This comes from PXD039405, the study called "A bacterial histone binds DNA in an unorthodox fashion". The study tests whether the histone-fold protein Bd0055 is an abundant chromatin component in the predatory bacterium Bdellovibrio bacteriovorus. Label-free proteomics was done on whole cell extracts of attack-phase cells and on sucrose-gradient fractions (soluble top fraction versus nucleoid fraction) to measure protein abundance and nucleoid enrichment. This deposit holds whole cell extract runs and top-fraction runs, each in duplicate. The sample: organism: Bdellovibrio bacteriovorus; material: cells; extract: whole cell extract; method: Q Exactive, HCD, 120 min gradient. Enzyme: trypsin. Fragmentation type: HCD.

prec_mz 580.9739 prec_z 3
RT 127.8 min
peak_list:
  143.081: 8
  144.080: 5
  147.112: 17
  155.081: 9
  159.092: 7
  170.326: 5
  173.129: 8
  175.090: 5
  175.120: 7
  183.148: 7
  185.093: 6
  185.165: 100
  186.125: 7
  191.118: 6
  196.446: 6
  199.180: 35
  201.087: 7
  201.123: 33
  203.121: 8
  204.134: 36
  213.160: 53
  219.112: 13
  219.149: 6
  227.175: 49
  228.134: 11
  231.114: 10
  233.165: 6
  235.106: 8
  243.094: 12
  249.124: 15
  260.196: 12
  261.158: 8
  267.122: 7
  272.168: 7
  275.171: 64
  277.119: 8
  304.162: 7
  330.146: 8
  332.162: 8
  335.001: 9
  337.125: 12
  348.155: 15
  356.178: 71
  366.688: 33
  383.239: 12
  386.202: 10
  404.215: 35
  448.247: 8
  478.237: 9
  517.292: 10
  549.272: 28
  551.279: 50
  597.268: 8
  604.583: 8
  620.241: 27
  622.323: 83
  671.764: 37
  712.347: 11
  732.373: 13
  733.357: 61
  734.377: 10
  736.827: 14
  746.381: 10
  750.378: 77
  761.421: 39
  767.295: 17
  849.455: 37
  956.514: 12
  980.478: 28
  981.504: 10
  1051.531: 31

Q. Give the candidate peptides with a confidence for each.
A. VIFTTQAMVQAFEAGK
Estimated confidence: 99%

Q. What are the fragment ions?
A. 147.112 [y1], 204.134 [y2], 275.171 [y3], 404.215 [y4], 551.279 [y5], 622.323 [y6], 750.378 [y7], 849.455 [y8], 980.478 [y9], 1051.531 [y10], 213.160 [b2], 761.421 [b7], 186.125 [y2-18], 386.202 [y4-18], 732.373 [y7-18], 733.357 [y7-17], 366.688 [y7-18(2+)], 185.165 [a2], 191.118 [internal AF-28], 201.087 [internal EA], 203.121 [internal MV-28], 219.112 [internal AF], 228.134 [internal VQ], 231.114 [internal MV], 233.165 [internal IF-28], 249.124 [internal FT], 261.158 [internal IF], 277.119 [internal FE], 330.146 [internal AFE-18], 348.155 [internal AFE]

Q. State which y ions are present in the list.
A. y1, y2, y3, y4, y5, y6, y7, y8, y9 and y10.

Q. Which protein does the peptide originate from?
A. D-alanyl-D-alanine carboxypeptidease, putative (Bd1951, Q6MLQ6, Bdellovibrio bacteriovorus), residues 56 to 71.

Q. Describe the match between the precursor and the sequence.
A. Expected m/z 580.9712; deviation +4.7 ppm.

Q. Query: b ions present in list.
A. b2 and b7.